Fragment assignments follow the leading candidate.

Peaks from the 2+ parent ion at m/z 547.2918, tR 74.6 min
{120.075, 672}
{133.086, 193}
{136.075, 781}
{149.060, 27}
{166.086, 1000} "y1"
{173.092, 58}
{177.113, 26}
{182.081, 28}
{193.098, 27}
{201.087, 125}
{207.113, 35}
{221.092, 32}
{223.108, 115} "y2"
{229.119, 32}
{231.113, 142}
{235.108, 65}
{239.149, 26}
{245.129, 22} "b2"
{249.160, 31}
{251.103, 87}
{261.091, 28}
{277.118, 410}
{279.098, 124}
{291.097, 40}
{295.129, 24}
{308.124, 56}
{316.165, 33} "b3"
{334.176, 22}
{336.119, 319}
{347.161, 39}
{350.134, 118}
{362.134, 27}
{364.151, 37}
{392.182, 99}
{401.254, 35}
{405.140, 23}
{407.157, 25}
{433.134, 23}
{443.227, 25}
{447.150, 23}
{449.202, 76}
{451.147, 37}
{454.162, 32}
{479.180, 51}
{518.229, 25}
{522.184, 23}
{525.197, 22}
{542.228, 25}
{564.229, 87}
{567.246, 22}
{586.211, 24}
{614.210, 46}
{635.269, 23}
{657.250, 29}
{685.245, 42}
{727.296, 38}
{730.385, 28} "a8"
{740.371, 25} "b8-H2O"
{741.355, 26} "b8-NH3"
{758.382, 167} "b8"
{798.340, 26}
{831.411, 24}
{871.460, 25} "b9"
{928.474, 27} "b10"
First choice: FPAIGTGNLGF
Reliability: confident
Modified residues: none
Precursor mass error: +7.9 ppm
Intensity explained: 24%
Backbone bonds with an ion: 5 of 10
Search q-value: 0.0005
Species: Homo sapiens

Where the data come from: The origin of the sample is Homo sapiens. The sample: strain: C1R.B*35:01; material: B-lymphoblastoid cells; genotype: transfected with HLA-B*35:01; treatment: uninfected; extract: HLA class I peptides immunopurified with W6/32 antibody; fraction: pool 4. These are peptides measured without any protease digest. Acquisition instrument: Q Exactive.